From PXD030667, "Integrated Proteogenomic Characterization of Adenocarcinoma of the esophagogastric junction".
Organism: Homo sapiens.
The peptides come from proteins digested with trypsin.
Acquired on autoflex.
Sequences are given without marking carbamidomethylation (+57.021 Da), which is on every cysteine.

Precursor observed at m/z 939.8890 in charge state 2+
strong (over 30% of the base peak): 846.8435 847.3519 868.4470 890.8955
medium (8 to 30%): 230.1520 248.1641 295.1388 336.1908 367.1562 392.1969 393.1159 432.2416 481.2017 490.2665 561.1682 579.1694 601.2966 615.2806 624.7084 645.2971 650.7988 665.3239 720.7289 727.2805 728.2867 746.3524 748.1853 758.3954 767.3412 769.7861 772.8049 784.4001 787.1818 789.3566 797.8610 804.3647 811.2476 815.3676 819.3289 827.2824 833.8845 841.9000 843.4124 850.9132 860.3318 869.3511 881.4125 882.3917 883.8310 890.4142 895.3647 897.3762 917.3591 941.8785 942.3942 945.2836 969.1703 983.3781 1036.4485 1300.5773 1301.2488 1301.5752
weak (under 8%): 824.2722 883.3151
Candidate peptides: {"DAPAGS(ph)PPAS(ph)PGPQGPSTK": "90%"}
Mods: phosphorylation on S6 and phosphorylation on S10
Formula: C73H117N21O33P2
Monoisotopic mass: 1877.7598 Da
Explained intensity: 40%
Cleavages seen: 5 of 18
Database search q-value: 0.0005
Protein: Ral guanine nucleotide dissociation stimulator-like 3 (RGL3, Q3MIN7)
Precursor neutral mass: 1877.763 Da
Assignments: 248.1641 = y2, 432.2416 = y4, 868.4470 = y9, 1300.5773 = y13, 650.7988 = y13²⁺, 846.8435 = y17²⁺, 579.1694 = b6, 230.1520 = y2-H2O, 797.8610 = y17-H3PO4²⁺, 481.2017 = b6-H3PO4, 561.1682 = b6-H2O, 746.3524 = b9-H3PO4, 890.8955 = parent-H3PO4²⁺, 393.1159 = int. PAGS(ph), 847.3519 = y17²⁺+i